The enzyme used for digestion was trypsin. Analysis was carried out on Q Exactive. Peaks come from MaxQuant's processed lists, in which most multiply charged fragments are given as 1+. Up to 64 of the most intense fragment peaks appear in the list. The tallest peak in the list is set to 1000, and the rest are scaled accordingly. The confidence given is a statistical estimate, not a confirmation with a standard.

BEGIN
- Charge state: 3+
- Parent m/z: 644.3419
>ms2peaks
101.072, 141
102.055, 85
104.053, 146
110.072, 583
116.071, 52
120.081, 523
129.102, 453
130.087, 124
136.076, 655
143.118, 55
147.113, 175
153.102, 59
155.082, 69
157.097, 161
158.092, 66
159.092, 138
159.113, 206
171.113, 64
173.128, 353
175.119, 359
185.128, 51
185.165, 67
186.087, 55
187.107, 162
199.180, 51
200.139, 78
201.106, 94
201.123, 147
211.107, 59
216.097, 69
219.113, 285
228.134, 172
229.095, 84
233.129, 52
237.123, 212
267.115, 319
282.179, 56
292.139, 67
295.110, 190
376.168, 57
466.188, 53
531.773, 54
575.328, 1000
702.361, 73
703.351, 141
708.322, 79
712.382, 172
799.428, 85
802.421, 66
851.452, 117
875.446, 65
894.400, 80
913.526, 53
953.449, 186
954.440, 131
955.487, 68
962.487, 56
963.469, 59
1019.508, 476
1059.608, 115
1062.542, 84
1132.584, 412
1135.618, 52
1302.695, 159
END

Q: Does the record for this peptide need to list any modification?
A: No reportable modification.

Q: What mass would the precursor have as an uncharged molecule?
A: With 1.00728 as the proton mass, (m/z − 1.00728) × 3 = 1930.004 Da.

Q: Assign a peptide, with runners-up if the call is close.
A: VSINNTGLLGSYHPGVFR, 99%

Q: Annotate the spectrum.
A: y5 575.33; Imm-Y 136.08; Imm-H 110.07; Imm-F 120.08; y9 1019.51; internal GV-CO 129.10; y10 1132.58; y1 175.12; internal SI-CO 173.13; a2 159.11; internal IN 228.13; y6 712.38; b2 187.11; internal GV 157.10; y12 1302.70; internal SI 201.12; b8 799.43; internal NN 229.10; internal IN-CO 200.14; internal NT 216.10; internal PG 155.08; internal HPG 292.14; y1-NH3 158.09; y7 875.45; internal GL 171.11; y8 962.49; b3-H2O 282.18; internal GL-CO 143.12

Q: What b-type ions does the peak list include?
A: b2 and b8.

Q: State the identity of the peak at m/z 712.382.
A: At m/z 712.382 the ion is y6, which denotes the last 6 residues (HPGVFR), charge 1+.